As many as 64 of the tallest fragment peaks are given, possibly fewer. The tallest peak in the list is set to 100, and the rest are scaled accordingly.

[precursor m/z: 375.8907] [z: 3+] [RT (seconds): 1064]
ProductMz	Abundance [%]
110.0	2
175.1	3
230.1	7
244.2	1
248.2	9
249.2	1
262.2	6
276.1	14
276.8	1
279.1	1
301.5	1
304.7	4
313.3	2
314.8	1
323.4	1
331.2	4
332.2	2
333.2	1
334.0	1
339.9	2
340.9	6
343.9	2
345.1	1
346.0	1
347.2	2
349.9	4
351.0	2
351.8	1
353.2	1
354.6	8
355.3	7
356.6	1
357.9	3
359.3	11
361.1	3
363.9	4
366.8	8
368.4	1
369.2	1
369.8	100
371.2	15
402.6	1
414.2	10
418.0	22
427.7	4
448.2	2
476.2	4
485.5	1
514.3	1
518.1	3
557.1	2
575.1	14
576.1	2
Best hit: (tmt)-ALHGTLER
Confidence in the match: near certain
Chemical formula: C46[13C]4H85N14[15N]O14
Error: -0.2 ppm
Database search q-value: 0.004
Protein match: MKIAA1400 protein (Pcdh10, Q80TE2)
Protein's organism: Mus musculus
Precursor neutral mass: 1124.650 Da
Residues whose order the peaks leave open: A1-L2, L6-E7
Peak assignments: 175.1 -> y1 | 276.1 -> b3++ or y7+++ | 304.7 -> b4++ | 355.3 -> b5++ | 369.8 -> prec-H2O+++ | 414.2 -> b2 | 476.2 -> b7++ | 518.1 -> y4 | 575.1 -> y5 | 576.1 -> y5 iso1

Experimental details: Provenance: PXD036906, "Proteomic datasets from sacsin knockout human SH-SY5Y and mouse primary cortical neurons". In terms of species, the sample is from Mus musculus. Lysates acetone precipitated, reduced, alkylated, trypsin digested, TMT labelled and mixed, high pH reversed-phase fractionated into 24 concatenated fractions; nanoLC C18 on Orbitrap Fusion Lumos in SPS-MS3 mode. The digestion used trypsin. Fragmentation type: CID. Fragment tolerance: 0.5 m/z.